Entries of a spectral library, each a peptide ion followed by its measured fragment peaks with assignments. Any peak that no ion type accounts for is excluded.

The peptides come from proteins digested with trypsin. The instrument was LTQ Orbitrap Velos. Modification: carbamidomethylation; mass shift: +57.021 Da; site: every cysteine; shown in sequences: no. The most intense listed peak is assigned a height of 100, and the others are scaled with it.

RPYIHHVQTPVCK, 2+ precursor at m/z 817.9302
BEGIN PEAKS
    110.071=100 H immonium
    129.102=25 y1-H2O+
    130.086=11 y1-NH3+
    133.042=15 C(cam) immonium
    147.112=15 y1+
    169.133=27 internal-PV-CO
    197.128=14 internal-PV
    237.134=23 b2-NH3+
    275.125=9 internal-HH
    289.132=20 y2-H2O+
    290.116=15 y2-NH3+
    307.142=84 y2+
    357.156=12 internal-PVC
    402.715=47 b6++
    452.250=14 b7++
    502.315=15 a4+
    503.265=14 y4+
    516.279=12 b8++
    530.309=10 b4+
    557.796=11 b9-H2O++
    639.370=20 a5+
    650.340=12 b5-NH3+
    667.365=86 b5+
    776.426=17 a6+
    787.396=12 b6-NH3+
    804.426=26 b6+
    875.501=19 a7+
    903.499=12 b7+
END PEAKS
Chance of being right: 99%